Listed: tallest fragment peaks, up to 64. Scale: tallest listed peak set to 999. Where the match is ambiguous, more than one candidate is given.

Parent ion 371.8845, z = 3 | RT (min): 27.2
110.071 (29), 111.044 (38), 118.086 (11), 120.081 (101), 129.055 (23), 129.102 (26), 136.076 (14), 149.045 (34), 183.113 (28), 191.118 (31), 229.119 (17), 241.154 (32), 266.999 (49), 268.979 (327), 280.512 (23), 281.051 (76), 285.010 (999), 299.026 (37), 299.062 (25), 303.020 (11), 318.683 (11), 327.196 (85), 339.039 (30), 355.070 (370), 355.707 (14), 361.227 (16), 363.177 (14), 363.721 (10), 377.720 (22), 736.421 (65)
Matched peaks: y1 (118.086); y2-H2O (229.119); b5-NH3++ (318.683); b5++ (327.196); b6++ (377.720); b6-H2O (736.421)
Call: RRKPDTIEV
Confidence in the match: 0.90
Modified residues: none | Monoisotopic mass: 1112.6302 Da | Cleavages seen: 3 of 8 | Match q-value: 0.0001 | Order taken from the database: R1-D5, I7-E8

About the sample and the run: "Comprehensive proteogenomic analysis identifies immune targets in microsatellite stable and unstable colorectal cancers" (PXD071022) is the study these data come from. Sample origin: Homo sapiens. Sample conditions: material: primary tumor tissue (colon); clinical group: colorectal adenocarcinoma; extract: HLA class I peptides (W6/32 immunoprecipitation). No enzymatic digestion preceded the measurement of these peptides. The instrument in this experiment was Orbitrap Ascend.